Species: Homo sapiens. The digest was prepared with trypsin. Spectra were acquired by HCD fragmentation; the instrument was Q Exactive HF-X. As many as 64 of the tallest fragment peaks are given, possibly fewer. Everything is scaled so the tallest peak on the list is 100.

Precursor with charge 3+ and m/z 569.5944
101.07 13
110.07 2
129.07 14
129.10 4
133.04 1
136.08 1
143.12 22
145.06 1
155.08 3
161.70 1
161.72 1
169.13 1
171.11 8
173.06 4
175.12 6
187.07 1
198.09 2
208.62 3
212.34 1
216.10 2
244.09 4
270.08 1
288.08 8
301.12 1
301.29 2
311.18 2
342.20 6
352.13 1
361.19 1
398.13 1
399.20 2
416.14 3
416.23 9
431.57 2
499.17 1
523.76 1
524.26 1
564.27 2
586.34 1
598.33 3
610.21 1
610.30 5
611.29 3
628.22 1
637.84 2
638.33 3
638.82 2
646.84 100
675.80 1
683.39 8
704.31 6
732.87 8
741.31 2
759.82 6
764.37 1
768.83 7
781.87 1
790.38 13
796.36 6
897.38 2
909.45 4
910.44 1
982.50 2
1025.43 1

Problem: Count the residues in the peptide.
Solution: It contains 16 residues.

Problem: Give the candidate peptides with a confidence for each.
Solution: AVEGGC(+57.02)SHLGQSYADR - high

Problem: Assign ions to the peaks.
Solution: 175.12 y(1) | 361.19 y(3) | 524.26 y(4) | 611.29 y(5) | 796.36 y(7) | 909.45 y(8) | 523.76 y(9)^2+ | 675.80 y(12)^2+ | 704.31 y(13)^2+ | 768.83 y(14)^2+ | 171.11 b(2) | 759.82 y(14)-H2O^2+ | 143.12 a(2) | 244.09 EGG internal | 101.07 imm Q | 110.07 imm H | 133.04 imm C(cam) | 136.08 imm Y

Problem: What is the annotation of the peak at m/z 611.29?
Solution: m/z 611.29 is assigned as y(5), that is, the last 5 residues (SYADR), charge 1+.

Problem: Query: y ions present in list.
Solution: y1, y3, y4, y5, y7, y8, y9, y12, y13 and y14.